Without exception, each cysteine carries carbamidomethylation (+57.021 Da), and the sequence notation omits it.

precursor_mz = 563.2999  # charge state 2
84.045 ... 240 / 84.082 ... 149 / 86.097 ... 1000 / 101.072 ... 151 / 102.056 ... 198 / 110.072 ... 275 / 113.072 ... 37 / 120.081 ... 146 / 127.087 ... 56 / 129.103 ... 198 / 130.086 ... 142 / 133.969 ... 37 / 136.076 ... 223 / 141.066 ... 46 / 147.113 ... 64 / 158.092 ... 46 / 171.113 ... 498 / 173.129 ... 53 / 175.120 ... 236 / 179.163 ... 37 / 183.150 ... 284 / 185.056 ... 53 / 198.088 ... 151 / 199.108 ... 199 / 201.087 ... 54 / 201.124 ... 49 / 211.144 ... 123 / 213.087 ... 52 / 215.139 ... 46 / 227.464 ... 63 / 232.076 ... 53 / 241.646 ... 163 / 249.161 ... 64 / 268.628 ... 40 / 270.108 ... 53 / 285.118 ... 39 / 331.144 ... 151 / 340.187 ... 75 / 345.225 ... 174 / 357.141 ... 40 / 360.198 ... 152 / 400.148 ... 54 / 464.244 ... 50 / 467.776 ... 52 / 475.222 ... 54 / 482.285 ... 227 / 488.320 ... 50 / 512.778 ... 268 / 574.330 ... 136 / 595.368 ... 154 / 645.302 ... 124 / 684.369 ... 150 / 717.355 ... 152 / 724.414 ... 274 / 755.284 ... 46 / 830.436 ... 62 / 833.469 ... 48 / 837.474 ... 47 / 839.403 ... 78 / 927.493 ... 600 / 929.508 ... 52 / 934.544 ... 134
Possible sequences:
  TPPLELDGAGR	very strong, 99%
Modifications: none | Molecular formula: C48H80N14O17 | Monoisotopic mass: 1124.5826 Da | Explained intensity: 44% | Cleavages seen: 7 of 10 | Protein: ABC transporter related protein (Pden_1360, A1B1R7) | Position in protein: 2-12 | Species: Paracoccus denitrificans | Precursor neutral mass: 1124.585 Da
Ions assigned: 84.045 immonium E-H2O | 86.097 immonium L/I | 102.056 immonium E | 158.092 y1-NH3 | 171.113 a2 | 175.120 y1 | 199.108 b2 | 340.187 internal-PLE | 360.198 y4 | 464.244 y9++ | 475.222 y5 | 512.778 y10++ | 717.355 y7 | 830.436 y8 | 927.493 y9

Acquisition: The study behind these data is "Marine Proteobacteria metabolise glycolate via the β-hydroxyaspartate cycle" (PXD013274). The sample material stems from Paracoccus denitrificans PD1222. The sample: strain: PD1222; material: cells; time: mid-exponential phase; extract: SDS lysate, tryptic peptides (SP3). For digestion, trypsin was used. Acquired on Q Exactive.